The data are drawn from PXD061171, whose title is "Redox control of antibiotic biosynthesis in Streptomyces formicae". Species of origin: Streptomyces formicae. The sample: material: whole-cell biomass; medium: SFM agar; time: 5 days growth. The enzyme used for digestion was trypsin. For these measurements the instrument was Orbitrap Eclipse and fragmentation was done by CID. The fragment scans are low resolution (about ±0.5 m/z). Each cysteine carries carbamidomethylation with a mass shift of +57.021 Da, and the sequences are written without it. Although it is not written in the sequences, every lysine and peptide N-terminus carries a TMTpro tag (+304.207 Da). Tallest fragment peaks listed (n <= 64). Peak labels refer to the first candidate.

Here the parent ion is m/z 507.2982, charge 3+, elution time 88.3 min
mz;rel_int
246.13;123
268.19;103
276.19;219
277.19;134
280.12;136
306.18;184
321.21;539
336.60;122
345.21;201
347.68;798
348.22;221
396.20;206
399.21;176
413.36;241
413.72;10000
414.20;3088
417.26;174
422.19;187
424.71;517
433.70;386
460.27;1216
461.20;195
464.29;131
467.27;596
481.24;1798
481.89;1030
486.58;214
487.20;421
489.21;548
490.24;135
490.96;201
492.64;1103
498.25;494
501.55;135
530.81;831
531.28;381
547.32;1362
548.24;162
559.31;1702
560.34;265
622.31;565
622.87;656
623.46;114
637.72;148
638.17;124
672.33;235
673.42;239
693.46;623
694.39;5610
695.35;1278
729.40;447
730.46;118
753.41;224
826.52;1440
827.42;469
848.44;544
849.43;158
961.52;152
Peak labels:
| m/z | ion |
|---|---|
| 345.21 | y3 |
| 460.27 | y4 |
| 559.31 | y5 |
| 672.33 | y6 |
| 729.40 | y7 |
| 826.52 | y8 |
| 413.72 | y8(2+) |
| 487.20 | y9(2+) |
| 547.32 | b2 |
| 694.39 | b3 |
| 848.44 | b5 |
| 424.71 | b5(2+) |
| 961.52 | b6 |
| 481.24 | b6(2+) |
| 530.81 | b7(2+) |
| 673.42 | b10(2+) |
| 461.20 | y4+i |
| 548.24 | b2+i |
| 560.34 | y5+i |
| 695.35 | b3+i |
| 730.46 | y7+i |
| 827.42 | y8+i |
| 849.43 | b5+i |
Likeliest peptide: EIFPGLVDVAR, firm, 99%
PTMs: only the fixed ones; Mass error: -0.2 ppm; Intensity explained: 67%; Cleavages seen: 8 of 10; Protein: S-adenosyl methyltransferase (KY5_6583c, A0A291QIR1); Species: Streptomyces formicae; Observed mass: 1518.873 Da